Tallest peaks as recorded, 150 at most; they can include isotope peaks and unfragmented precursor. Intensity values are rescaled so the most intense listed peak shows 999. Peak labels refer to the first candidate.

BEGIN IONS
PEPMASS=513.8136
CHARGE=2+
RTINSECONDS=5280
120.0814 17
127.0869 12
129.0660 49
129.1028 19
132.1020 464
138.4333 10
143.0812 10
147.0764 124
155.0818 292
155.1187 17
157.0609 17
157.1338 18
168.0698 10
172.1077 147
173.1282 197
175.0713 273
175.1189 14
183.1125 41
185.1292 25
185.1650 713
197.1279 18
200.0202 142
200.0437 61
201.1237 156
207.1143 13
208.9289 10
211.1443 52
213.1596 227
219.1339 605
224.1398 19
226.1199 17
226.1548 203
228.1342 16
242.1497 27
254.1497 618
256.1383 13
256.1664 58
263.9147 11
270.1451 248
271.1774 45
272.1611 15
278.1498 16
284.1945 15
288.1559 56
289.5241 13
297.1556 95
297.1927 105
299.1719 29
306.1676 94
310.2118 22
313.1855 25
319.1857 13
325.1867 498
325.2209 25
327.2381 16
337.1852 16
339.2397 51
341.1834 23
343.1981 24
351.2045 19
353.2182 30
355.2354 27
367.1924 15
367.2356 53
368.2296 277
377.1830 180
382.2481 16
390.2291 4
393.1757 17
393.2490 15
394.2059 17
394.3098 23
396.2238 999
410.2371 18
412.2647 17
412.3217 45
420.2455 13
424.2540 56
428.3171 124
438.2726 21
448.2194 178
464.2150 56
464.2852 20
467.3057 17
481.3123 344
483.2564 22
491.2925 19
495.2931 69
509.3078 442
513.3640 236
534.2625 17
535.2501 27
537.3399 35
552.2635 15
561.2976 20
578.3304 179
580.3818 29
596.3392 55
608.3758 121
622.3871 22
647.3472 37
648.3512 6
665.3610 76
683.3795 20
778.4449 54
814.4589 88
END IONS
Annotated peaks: 132.1020 [y1], 185.1650 [a2], 201.1237 [y2-H2O], 213.1596 [b2], 219.1339 [y2], 228.1342 [int. GVA], 242.1497 [int. VAA], 254.1497 [int. PGV], 256.1664 [int. AAL], 272.1611 [int. ALS], 288.1559 [y3-H2O], 299.1719 [int. GVAA], 306.1676 [y3], 310.2118 [b3], 325.1867 [int. PGVA], 339.2397 [a4], 343.1981 [int. AALS], 355.2354 [int. VAAL], 367.2356 [b4], 396.2238 [int. PGVAA], 509.3078 [int. PGVAAL], 537.3399 [b6], 580.3818 [a7], 608.3758 [b7], 814.4589 [y9]
Peptide: VLPGVAALSSL
Probability: 0.99
Modified residues: none | Molecular formula: C47H83N11O14 | Error: +0.5 ppm | Matched intensity: 53% | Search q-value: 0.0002 | Protein match: Phosphoglycerate kinase (411576, A0A7M7R8E3) | Residues: 405-415 | Organism: Apis mellifera

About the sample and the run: The biological source of the sample is Apis mellifera. Digestion: trypsin. MS/MS acquired on Q Exactive.